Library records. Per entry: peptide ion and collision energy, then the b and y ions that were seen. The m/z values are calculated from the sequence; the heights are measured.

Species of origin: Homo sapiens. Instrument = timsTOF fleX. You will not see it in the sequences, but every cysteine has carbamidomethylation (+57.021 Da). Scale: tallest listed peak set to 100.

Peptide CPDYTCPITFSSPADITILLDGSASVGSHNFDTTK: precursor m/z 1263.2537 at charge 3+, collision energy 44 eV
373.118	56	b3+
536.181	46	b4+
637.229	16	b5+
704.329	34	y14++
874.926	38	y17++
894.312	33	b7+
981.992	19	y19++
1108.444	46	b9+
1180.092	32	y23++
1255.512	16	b10+
1263.596	100	y12+
1340.659	50	y26++
1342.544	38	b11+

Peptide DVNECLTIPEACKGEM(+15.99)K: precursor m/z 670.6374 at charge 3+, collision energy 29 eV
458.188	27	b4+
480.212	57	y4+
533.239	47	y9++
589.781	36	y10++
640.305	78	y11++
696.847	76	y12++
776.862	100	y13++
839.375	7	y7+
841.383	43	y14++
898.405	36	y15++
1065.470	38	y9+

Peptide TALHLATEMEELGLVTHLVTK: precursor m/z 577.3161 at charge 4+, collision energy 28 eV
423.235	66	b4+
484.747	81	b9++
536.319	100	b5+
540.842	63	y10++
605.364	77	y11++
607.356	33	b6+
669.885	65	y12++
698.420	50	y6+
708.404	29	b7+
735.405	65	y13++
755.385	41	b14++
797.488	47	y7+
837.446	62	b8+
910.572	77	y8+
967.594	46	y9+
968.487	27	b9+
1080.678	24	y10+
1226.572	19	b11+

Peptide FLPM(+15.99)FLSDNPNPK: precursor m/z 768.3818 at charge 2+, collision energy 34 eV
358.213	40	b3+
455.261	40	y4+
505.248	19	b4+
569.304	32	y5+
652.316	23	b5+
684.331	38	y6+
765.400	51	b6+
771.363	73	y7+
852.432	44	b7+
884.447	100	y8+
1031.516	73	y9+
1081.502	32	b9+
1178.551	38	y10+
1178.555	30	b10+
1275.604	48	y11+
1292.598	35	b11+

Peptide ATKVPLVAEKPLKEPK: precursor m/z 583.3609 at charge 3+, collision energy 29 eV
301.187	26	b3+
356.224	43	y6++
400.255	17	b4+
520.311	52	y9++
569.845	46	y10++
610.392	14	b6+
626.387	20	y11++
674.914	86	y12++
711.440	48	y6+
724.448	100	y13++
752.958	62	b14++
780.498	17	b8+
788.495	52	y14++
839.535	38	y7+
909.540	13	b9+
968.578	52	y8+
1039.615	17	y9+
1138.683	14	y10+

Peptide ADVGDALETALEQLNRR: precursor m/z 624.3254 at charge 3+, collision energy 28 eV
458.188	26	b5+
550.812	70	y9++
615.333	88	y10++
671.875	40	y11++
707.394	66	y12++
764.908	65	y13++
793.418	94	y14++
842.952	100	y15++
928.532	7	y7+